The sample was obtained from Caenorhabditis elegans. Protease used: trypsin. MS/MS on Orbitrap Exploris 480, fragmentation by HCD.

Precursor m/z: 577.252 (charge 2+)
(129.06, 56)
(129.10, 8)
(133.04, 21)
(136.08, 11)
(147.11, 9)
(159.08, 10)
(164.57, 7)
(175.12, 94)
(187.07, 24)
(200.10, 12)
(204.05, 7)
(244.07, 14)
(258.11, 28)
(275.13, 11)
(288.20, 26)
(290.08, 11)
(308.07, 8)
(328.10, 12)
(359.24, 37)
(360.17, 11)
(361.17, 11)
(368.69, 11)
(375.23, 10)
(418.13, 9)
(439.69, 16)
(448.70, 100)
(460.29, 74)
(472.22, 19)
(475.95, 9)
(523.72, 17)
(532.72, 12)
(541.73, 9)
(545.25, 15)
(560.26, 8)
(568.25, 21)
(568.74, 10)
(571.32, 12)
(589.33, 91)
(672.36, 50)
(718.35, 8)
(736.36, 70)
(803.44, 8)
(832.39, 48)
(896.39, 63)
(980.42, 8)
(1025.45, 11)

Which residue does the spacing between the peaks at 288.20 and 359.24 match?
Difference 71.04, in line with alanine (A) (residue mass 71.04).

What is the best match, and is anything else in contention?
AGEC(+57.02)M(+15.99)ETALR
Assignment confidence: almost certain, 99%

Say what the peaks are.
ion	m/z
b(2)	129.06
imm(C(cam))	133.04
internal GE-CO	159.08
y(1)	175.12
internal GE	187.07
b(3)	258.11
y(2)	288.20
internal EC(+57.02)	290.08
internal C(+57.02)M(+15.99)	308.07
y(3)	359.24
y(6)-NH3 2+	360.17
y(6) 2+	368.69
b(4)	418.13
y(7)-H2O 2+	439.69
y(7) 2+	448.70
y(4)	460.29
y(9)-H2O 2+	532.72
y(9) 2+	541.73
precursor-CH4SO 2+	545.25
precursor-NH3 2+	568.74
y(5)-H2O	571.32
y(5)	589.33
y(6)-CH4SO	672.36
y(6)-H2O	718.35
y(6)	736.36
y(7)-CH4SO	832.39
y(7)	896.39